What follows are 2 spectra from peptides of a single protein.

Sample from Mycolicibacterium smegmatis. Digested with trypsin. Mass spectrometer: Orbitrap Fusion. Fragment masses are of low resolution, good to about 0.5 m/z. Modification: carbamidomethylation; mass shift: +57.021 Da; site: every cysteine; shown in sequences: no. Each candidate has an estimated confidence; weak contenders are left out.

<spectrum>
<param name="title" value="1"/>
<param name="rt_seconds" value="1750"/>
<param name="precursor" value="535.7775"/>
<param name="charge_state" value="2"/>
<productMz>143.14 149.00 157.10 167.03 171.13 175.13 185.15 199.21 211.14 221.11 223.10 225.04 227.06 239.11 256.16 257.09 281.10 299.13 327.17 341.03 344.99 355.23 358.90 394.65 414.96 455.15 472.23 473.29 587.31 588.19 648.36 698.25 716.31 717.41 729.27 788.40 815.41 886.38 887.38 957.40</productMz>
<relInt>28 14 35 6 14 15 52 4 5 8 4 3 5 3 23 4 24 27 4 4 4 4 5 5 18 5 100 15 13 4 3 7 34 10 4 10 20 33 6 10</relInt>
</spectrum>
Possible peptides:
  LAAVEDPAER (confident)
Annotation:
472.23	y4
185.15	b2
157.10	a2
716.31	y6
886.38	y8
256.16	b3
815.41	y7
175.13	y1
473.29	y4 13C
587.31	y5
717.41	y6 13C
957.40	y9
698.25	y6-H2O
887.38	y8 13C
167.03	b2-H2O
358.90	y6 2+
455.15	y4-NH3
327.17	a4
588.19	y5 13C
355.23	b4
239.11	b3-NH3

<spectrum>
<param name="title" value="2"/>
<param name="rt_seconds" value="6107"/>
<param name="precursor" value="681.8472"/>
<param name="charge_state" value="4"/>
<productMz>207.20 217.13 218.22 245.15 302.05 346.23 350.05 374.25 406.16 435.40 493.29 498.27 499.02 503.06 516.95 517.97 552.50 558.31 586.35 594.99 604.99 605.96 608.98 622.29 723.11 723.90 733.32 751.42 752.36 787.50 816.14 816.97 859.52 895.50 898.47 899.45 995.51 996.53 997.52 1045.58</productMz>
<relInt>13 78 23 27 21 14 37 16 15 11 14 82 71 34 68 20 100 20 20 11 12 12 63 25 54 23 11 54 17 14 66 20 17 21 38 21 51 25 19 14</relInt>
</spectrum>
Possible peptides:
  AYDVHPLVHALLDEGVPFEEFQAK (confident)
Annotation:
552.50	b10 2+
498.27	y8 2+
217.13	b2-H2O
516.95	b9 2+
816.14	b15 2+
608.98	b11 2+
723.11	b13 2+
751.42	y6
995.51	y8
898.47	y7
350.05	b3
622.29	y5
996.53	y8 13C
218.22	y2
899.45	y7 13C
895.50	b8
586.35	b5
558.31	a5
752.36	y6 13C
787.50	b14 2+
493.29	y4
346.23	y3
207.20	a2
733.32	y6-H2O

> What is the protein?
Propionyl-CoA carboxylase beta chain (MSMEG_4329, A0R0B6).

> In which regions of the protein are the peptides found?
AYDVHPLVHALLDEGVPFEEFQAK (241-264), LAAVEDPAER (406-415).

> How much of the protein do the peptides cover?
Coverage by residue: 34 of 474 (7%).